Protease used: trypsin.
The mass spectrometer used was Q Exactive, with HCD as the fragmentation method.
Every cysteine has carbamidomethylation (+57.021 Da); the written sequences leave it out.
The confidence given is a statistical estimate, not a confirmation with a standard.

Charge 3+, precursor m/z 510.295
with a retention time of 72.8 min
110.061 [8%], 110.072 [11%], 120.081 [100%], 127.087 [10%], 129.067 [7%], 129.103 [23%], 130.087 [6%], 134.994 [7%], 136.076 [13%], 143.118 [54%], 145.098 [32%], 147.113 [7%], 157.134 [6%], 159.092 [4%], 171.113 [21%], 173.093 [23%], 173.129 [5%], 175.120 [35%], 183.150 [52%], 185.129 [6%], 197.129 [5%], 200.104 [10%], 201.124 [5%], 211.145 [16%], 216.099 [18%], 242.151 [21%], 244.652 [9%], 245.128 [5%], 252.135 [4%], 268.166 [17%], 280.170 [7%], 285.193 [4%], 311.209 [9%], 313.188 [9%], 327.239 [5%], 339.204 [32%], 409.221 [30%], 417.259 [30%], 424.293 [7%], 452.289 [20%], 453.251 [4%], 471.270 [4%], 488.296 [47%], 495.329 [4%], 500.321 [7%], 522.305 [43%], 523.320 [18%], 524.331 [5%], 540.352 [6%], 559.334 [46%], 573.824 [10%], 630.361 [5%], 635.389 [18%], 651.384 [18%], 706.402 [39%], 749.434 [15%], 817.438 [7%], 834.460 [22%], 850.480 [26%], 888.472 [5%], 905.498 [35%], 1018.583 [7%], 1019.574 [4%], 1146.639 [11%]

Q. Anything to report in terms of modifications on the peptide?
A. No.

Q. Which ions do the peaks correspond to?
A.
175.12,y1 +R
417.26,y4 +GGK
488.30,y5 +A
244.65,y5^2+
559.33,y6 +A
280.17,y6^2+
706.40,y7 +F
834.46,y8 +Q
905.50,y9 +A
453.25,y9^2+
1018.58,y10 +I
1146.64,y12 +GA
573.82,y12^2+
630.36,y13^2+ +L
173.09,b2 +AT
471.27,y5-NH3
817.44,y8-NH3
409.22,y8-NH3^2+
888.47,y9-NH3
252.14,b3-H2O
145.10,a2
242.15,a3
129.07,int. GA
143.12,int. LG-CO
157.13,int. AI-CO
171.11,int. LG
183.15,int. PL-CO
185.13,int. AI
200.10,int. AQ
211.15,int. PL
268.17,int. PLG
313.19,int. IAQ
339.20,int. PLGA
452.29,int. PLGAI
120.08,F immonium

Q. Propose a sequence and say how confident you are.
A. ATPLGAIAQFAAGGKR
Conf.: almost certain
Could also be: none in contention

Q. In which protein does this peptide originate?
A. Pyruvate:ferredoxin (Flavodoxin) oxidoreductase (nifJ, Q1Q552, Kuenenia stuttgartiensis), residues 1027 to 1042 (other genes whose proteins hold it: 1).

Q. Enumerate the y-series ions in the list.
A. y1, y4, y5, y6, y7, y8, y9, y10, y12 and y13.

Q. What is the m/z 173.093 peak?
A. mz=173.093; ion=b2; description=the first 2 residues (AT), charge 1+